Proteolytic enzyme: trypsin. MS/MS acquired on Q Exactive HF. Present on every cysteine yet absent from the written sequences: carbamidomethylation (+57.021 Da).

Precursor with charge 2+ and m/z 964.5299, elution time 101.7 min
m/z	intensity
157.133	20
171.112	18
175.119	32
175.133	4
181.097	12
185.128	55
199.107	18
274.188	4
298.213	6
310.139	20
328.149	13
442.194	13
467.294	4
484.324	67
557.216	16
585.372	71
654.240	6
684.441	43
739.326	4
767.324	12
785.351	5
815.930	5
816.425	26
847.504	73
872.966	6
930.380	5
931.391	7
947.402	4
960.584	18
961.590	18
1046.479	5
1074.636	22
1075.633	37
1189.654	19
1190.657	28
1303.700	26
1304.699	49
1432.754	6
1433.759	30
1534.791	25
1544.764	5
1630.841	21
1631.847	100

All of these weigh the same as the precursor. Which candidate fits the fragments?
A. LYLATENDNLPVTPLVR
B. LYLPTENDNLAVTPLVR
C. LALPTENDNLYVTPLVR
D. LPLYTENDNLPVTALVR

Option C: LALPTENDNLYVTPLVR. Matched b and y ions stand at 5 for A, 5 for B, 15 for C and 2 for D.

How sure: near certain
Interpreted peaks: 157.133 = a2 | 171.112 = int. PT-CO | 175.119 = y1 | 181.097 = int. PT-H2O | 185.128 = b2 | 199.107 = int. PT | 274.188 = y2 | 298.213 = b3 | 310.139 = int. PTE-H2O | 328.149 = int. PTE | 442.194 = int. PTEN | 467.294 = y4-NH3 | 484.324 = y4 | 585.372 = y5 | 684.441 = y6 | 815.930 = y14++ | 847.504 = y7 | 960.584 = y8 | 961.590 = y8 isotope | 1074.636 = y9 | 1189.654 = y10 | 1190.657 = y10 isotope | 1303.700 = y11 | 1432.754 = y12 | 1630.841 = y14